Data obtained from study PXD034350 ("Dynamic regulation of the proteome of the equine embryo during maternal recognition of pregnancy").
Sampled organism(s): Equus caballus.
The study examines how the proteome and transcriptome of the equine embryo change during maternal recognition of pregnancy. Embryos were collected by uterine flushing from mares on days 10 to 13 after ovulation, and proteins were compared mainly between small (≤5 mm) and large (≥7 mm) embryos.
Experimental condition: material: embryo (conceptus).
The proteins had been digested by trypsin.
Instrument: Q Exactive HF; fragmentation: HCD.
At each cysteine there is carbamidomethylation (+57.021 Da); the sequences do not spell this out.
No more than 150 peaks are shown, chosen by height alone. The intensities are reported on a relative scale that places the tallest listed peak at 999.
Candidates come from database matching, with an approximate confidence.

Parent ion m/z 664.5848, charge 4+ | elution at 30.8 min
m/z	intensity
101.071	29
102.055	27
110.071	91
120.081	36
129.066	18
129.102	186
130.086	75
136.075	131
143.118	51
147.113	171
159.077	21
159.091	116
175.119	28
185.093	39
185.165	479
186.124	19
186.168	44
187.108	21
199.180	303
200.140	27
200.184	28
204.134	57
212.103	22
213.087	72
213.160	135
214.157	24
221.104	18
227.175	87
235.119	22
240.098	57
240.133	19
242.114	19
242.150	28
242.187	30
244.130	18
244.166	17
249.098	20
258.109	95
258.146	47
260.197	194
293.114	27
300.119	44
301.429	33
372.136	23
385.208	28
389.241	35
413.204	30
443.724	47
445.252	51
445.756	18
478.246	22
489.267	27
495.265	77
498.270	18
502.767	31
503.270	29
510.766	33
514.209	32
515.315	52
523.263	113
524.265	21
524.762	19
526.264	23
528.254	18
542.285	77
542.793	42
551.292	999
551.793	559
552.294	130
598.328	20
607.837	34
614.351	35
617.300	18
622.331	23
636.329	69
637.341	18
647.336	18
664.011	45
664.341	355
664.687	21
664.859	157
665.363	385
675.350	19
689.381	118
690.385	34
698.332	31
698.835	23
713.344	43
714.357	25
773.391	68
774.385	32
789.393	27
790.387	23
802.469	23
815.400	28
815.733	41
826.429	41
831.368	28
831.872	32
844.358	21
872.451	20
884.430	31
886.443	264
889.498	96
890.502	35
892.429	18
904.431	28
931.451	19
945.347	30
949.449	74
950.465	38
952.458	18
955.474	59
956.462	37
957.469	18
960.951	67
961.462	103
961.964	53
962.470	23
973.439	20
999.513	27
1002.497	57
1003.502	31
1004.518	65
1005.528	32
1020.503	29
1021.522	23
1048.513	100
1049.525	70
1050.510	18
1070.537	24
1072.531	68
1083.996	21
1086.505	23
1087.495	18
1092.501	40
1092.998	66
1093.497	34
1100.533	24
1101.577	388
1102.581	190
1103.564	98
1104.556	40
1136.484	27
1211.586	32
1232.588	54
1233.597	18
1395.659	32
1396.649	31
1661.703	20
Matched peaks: 147.113 -> y1 +K; 260.197 -> y2 +I; 489.267 -> y4 +ND; 636.329 -> y5 +F; 773.391 -> y6 +H; 1002.497 -> y8 +TQ; 1103.564 -> y9 +T; 1232.588 -> y10 +E; 1395.659 -> y11 +Y; 698.332 -> y11++; 960.951 -> y18++; 213.160 -> b2 +LV; 889.498 -> b9; 445.252 -> b9++; 129.102 -> y1-H2O; 130.086 -> y1-NH3; 242.187 -> y2-H2O; 884.430 -> y7-NH3; 1086.505 -> y9-NH3; 952.458 -> y18-NH3++; 872.451 -> b9-NH3; 622.331 -> b14-NH3++; 185.165 -> a2; 240.133 -> int. SGI-H2O; 242.114 -> int. PGS; 244.130 -> int. VSG; 258.146 -> int. SGI; 101.071 -> immonium Q; 102.055 -> immonium E; 110.071 -> immonium H; 120.081 -> immonium F; 136.075 -> immonium Y; 186.168 -> a2 13C; 445.756 -> b9++ 13C; 698.835 -> y11++ 13C; 890.502 -> b9 13C; 1003.502 -> y8 13C; 1233.597 -> y10 13C
Interpretation: LVSGIQHPGSAGGVYETTQHFNDIK (confident, 99%)
Mods: none; Calculated mass: 2654.3089 Da; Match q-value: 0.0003; Precursor neutral mass: 2654.310 Da; Order not shown by the fragments: L1-V2, S3-H7, P8-G9, S10-V14, T18-Q19, N22-D23
Probably mixed in: LIPDSIGKDIEK (2+, m/z 664.37): 227.175 -> b2; 389.241 -> y3; 689.381 -> y6; 802.469 -> y7; 1004.518 -> y9; 1101.577 -> y10